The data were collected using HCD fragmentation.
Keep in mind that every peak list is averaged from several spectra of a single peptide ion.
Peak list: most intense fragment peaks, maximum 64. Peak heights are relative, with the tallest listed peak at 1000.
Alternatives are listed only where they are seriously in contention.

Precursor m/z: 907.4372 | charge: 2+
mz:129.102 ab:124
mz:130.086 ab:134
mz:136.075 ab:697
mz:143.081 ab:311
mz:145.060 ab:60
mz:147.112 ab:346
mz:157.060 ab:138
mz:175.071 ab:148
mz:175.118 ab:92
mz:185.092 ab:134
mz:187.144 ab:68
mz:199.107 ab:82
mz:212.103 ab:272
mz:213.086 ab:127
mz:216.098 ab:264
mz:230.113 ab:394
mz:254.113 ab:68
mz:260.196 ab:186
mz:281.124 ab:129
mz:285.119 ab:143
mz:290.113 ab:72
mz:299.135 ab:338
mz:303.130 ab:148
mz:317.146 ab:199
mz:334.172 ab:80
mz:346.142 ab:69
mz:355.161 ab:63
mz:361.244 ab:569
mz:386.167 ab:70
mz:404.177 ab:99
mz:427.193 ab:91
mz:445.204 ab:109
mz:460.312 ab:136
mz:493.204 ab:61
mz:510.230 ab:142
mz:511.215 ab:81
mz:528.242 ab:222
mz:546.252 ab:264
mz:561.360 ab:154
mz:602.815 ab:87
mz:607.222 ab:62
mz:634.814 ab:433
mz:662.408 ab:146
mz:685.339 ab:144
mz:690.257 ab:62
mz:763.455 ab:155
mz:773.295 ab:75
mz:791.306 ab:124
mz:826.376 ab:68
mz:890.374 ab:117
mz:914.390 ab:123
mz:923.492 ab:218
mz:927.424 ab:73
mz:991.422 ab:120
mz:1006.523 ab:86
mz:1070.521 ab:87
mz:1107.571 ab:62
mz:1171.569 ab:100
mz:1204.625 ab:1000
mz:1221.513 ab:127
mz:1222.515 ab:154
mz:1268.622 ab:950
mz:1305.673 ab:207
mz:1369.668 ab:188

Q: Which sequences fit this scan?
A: AASSQTPTM[+15.9949]C[+57.0215]TTTVTIK, probability 99%

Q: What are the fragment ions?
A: 147.112 -> y1, 260.196 -> y2, 361.244 -> y3, 460.312 -> y4, 561.360 -> y5, 662.408 -> y6, 763.455 -> y7, 923.492 -> y8, 1070.521 -> y9, 1171.569 -> y10, 1268.622 -> y11, 634.814 -> y11^2, 1369.668 -> y12, 685.339 -> y12^2, 143.081 -> b2, 230.113 -> b3, 317.146 -> b4, 445.204 -> b5, 546.252 -> b6, 129.102 -> y1-H2O, 130.086 -> y1-NH3, 1006.523 -> y9-CH4SO, 1107.571 -> y10-CH4SO, 1204.625 -> y11-CH4SO, 602.815 -> y11-CH4SO^2, 1305.673 -> y12-CH4SO, 212.103 -> b3-H2O, 299.135 -> b4-H2O, 427.193 -> b5-H2O, 528.242 -> b6-H2O, 157.060 -> internal-SS-H2O, 175.071 -> internal-SS, 199.107 -> internal-TP, 216.098 -> internal-SQ, 285.119 -> internal-SSQ-H2O, 303.130 -> internal-SSQ, 346.142 -> internal-PTM[+15.9949], 404.177 -> internal-SSQT, 607.222 -> internal-PTM[+15.9949]C[+57.0215]T

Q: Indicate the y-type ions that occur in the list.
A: y1, y2, y3, y4, y5, y6, y7, y8, y9, y10, y11 and y12.

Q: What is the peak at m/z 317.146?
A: That peak, m/z 317.146, is b4: the first 4 residues (AASS), charge 1+.

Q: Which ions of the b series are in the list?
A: b2, b3, b4, b5 and b6.